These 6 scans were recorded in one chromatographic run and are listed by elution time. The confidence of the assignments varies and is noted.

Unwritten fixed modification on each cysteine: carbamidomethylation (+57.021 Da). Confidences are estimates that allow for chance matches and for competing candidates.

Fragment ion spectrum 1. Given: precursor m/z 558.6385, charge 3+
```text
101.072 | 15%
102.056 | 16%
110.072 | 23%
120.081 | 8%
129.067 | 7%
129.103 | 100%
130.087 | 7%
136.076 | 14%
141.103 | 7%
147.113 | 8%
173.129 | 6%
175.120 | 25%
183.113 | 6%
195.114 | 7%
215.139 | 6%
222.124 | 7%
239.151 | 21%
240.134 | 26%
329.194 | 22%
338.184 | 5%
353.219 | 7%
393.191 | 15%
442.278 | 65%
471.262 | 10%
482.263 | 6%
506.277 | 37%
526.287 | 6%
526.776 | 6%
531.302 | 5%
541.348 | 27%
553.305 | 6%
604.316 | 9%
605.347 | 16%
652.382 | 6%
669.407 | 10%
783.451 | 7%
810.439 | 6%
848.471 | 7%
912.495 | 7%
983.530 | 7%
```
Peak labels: 175.12: y1 | 393.19: y3 | 506.28: y4 | 605.35: y5 | 471.26: b8²⁺ | 329.19: y3-CH4SO | 442.28: y4-CH4SO | 541.35: y5-CH4SO | 669.41: y6-CH4SO | 783.45: y7-CH4SO | 912.50: y8-CH4SO | 983.53: y9-CH4SO | 239.15: b2-H2O | 240.13: b2-NH3 | 353.22: b3-NH3 | 482.26: b4-NH3 | 810.44: b7-NH3 | 526.29: b9-H2O²⁺ | 526.78: b9-NH3²⁺ | 101.07: a1 | 102.06: imm. E
Leading candidate: QKLEKAENQVLAM(+15.99)R (0.90)
Elemental formula: C70H124N22O23S; Source protein: B-cell receptor-associated protein 31 (BCAP31, P51572); Location: 200-213

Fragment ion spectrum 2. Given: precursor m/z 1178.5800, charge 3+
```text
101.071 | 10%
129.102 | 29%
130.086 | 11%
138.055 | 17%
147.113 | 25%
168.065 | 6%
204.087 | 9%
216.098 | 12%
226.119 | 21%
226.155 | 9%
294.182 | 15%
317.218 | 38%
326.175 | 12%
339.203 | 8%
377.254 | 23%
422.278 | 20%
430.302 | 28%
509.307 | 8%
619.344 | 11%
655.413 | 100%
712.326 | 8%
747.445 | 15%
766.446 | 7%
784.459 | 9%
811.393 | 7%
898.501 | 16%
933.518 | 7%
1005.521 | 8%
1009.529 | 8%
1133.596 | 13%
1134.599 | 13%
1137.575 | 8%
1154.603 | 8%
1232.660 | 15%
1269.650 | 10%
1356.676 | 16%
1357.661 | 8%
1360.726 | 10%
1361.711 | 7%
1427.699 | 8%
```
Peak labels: 147.11: y1 | 317.22: y3 | 430.30: y4 | 655.41: y6 | 784.46: y7 | 898.50: y8 | 1154.60: y10 | 1269.65: y11 | 1356.68: y12 | 1427.70: y13 | 226.16: b2 | 422.28: b4 | 747.45: b7 | 933.52: b8 | 1133.60: b10 | 1232.66: b11 | 1360.73: b12 | 129.10: y1-H2O | 130.09: y1-NH3 | 766.45: y7-H2O | 1009.53: y9-NH3 | 216.10: QS internal | 226.12: PQ internal | 294.18: PPV internal | 339.20: PQL internal | 509.31: PQLGL internal | 619.34: PPVPLD internal | 712.33: PLDWAE internal | 101.07: imm. Q | 1134.60: b10 M+1
Leading candidate: KPPVPLDWAEVQSQGEETNASDQQNEPQLGLK selected as M+1 (0.90)
Elemental formula: C152H238N42O55; Source protein: SUMO-activating enzyme subunit 2 (UBA2, Q9UBT2); Location: 277-308

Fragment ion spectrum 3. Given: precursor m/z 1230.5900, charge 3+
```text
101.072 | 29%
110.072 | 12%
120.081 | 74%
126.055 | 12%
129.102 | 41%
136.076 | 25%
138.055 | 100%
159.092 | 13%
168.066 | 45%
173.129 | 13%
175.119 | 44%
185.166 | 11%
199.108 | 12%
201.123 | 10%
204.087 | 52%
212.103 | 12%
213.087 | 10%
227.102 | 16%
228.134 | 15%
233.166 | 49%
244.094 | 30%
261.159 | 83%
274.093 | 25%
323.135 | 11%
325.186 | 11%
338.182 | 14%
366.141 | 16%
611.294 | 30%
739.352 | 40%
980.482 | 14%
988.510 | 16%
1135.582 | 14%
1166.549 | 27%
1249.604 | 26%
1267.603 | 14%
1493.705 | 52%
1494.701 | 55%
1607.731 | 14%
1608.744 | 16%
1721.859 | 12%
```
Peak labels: 175.12: y1 | 338.18: y2 | 611.29: y4 | 739.35: y5 | 980.48: y7 | 1166.55: y9 | 1267.60: y10 | 1493.71: y12 | 1607.73: y13 | 261.16: b2 | 988.51: b9 | 1135.58: b10 | 1249.60: b11 | 1494.70: b13-NH3 | 233.17: a2 | 173.13: TV-CO internal | 199.11: PE-CO internal | 201.12: TV internal | 212.10: NP internal | 227.10: PE internal | 228.13: VQ internal | 244.09: QD internal | 325.19: INP internal | 101.07: imm. Q | 120.08: imm. F | 136.08: imm. Y | 159.09: imm. W | 1608.74: y13 M+1
Leading candidate: LFVQDEKGAFNFDQETVINPETGEQIQSWYR selected as M+1 (0.80)

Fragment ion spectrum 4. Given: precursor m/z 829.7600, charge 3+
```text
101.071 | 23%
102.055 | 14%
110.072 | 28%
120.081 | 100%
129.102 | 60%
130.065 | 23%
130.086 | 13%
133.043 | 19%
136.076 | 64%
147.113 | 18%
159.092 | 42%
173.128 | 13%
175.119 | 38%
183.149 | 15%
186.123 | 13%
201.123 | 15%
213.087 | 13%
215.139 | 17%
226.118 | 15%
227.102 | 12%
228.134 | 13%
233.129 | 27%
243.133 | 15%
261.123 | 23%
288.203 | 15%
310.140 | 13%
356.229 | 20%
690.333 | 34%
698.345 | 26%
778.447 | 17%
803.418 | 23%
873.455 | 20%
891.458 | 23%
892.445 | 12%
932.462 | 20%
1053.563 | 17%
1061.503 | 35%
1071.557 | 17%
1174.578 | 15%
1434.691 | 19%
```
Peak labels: 175.12: y1 | 288.20: y2 | 690.33: y5 | 803.42: y6 | 932.46: y7 | 1061.50: y8 | 1174.58: y9 | 1434.69: y11 | 356.23: b3 | 778.45: b7 | 1053.56: b9 | 120.08: b2-H2O²⁺ | 213.09: PD internal | 215.14: IE-CO internal | 226.12: QP internal | 228.13: QV internal | 233.13: PY-CO internal | 243.13: IE internal | 261.12: PY internal | 310.14: PPD internal | 698.35: PPDLFQ internal | 101.07: imm. Q | 102.06: imm. E | 133.04: imm. C(cam) | 136.08: imm. Y
Leading candidate: KQVPPDLFQPYIEEICQNLR (0.99)
Elemental formula: C112H175N29O33S; Source protein: Beta-adrenergic receptor kinase 1 (GRK2, P25098); Location: 139-158

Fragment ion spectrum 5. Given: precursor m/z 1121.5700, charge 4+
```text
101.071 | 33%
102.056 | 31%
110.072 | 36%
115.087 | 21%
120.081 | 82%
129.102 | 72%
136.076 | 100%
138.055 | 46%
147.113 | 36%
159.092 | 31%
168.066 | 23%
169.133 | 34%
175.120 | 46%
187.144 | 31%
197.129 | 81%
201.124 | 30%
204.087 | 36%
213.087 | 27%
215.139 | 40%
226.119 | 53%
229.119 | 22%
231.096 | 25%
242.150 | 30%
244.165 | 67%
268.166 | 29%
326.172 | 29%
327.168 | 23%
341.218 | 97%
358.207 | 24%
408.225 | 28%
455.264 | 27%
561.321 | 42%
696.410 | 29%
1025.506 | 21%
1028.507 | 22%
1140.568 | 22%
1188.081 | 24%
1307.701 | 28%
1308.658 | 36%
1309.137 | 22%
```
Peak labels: 147.11: y1 | 244.17: y2 | 341.22: y3 | 455.26: y4 | 696.41: y6 | 561.32: y10²⁺ | 1307.70: y12 | 1028.51: y18²⁺ | 159.09: b3²⁺ | 129.10: y1-H2O | 1308.66: b12-H2O | 187.14: TL-CO internal | 197.13: TL-H2O internal | 201.12: TV internal | 213.09: N(+0.98)P internal | 215.14: TL internal | 226.12: PQ internal | 229.12: LN(+0.98) internal | 231.10: TE internal | 242.15: LQ internal | 326.17: LN(+0.98)P internal | 327.17: PQT internal | 101.07: imm. Q | 102.06: imm. E | 110.07: imm. H | 120.08: imm. F | 136.08: imm. Y
Leading candidate: SKTTEIIHSTLN(+0.98)PTWDQTIIFDEVEIYGEPQTVLQNPPK (0.30); SKTTEIIHSTLNPTWDQ(+0.98)TIIFDEVEIYGEPQTVLQNPPK (0.20); SKTTEIIHSTLNPTWDQTIIFDEVEIYGEPQTVLQNPPK selected as M+1 (0.10)

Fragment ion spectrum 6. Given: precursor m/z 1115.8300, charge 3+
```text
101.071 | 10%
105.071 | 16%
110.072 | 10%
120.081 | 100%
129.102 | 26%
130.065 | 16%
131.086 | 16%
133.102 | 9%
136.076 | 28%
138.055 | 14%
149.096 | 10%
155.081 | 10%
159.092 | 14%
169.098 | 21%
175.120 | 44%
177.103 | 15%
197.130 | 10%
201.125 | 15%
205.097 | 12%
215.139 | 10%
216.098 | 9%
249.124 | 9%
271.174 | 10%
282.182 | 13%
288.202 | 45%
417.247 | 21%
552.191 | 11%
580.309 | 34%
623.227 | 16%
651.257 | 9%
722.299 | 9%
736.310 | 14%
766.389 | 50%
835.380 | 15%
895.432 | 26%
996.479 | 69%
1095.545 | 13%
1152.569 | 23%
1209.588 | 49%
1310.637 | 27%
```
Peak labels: 175.12: y1 | 288.20: y2 | 417.25: y3 | 580.31: y4 | 766.39: y5 | 895.43: y6 | 996.48: y7 | 1095.55: y8 | 1152.57: y9 | 1209.59: y10 | 1310.64: y11 | 651.26: b6 | 722.30: b7 | 835.38: b8 | 271.17: y2-NH3 | 177.10: GF-CO internal | 201.13: LS internal | 205.10: GF internal | 216.10: TGG internal | 249.12: FT internal | 120.08: imm. F | 136.08: imm. Y | 159.09: imm. W
Leading candidate: VN(+0.98)GSYEALSGGSTSEGFEDFTGGVTEWYELR (0.90)
Elemental formula: C147H209N35O55; Source protein: Calpain-1 catalytic subunit (CAPN1, P07384); Location: 198-228

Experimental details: Sampled organism(s): Homo sapiens. The sample: material: peripheral blood mononuclear cells; treatment: inflammatory stimulation plus dexamethasone; extract: cytoplasmic proteins. Cleavage enzyme: trypsin. Dissociation method: HCD.